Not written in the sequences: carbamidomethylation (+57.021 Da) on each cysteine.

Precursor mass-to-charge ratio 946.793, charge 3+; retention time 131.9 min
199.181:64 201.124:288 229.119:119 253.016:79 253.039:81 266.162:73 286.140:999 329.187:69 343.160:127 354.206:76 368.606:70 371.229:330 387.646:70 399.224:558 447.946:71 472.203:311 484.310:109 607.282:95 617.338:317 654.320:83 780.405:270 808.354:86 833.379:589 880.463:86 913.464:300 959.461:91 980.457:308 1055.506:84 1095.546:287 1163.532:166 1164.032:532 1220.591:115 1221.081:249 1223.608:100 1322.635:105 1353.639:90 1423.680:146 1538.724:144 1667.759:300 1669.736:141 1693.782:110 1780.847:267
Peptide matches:
1) GIDILGCTN(deam)LIEDAEQSEVYGYLHK	0.75
2) GIDILGCTNLIEDAEQSEVYGYLHK picked at isotope +1	0.20
Protein: TOG domain-containing protein (NEMVEDRAFT_v1g183698, A7RZB8) | Position in protein: 1744-1768 | Taxon: Nematostella vectensis
Interpreted peaks (first sequence):
286.140,b3
399.224,b4
1164.032,y20 2+
371.229,a4
617.338,y5
1667.759,y14
201.124,int. ID-CO
1095.546,y9
780.405,y6
1780.847,y15
1423.680,y12
1538.724,y13
229.119,int. ID
1223.608,y10
1055.506,y18 2+
266.162,y2-H2O

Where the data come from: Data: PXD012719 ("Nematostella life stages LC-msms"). Sampled organism(s): Nematostella vectensis. The protease used was trypsin. Instrument: Q Exactive, HCD.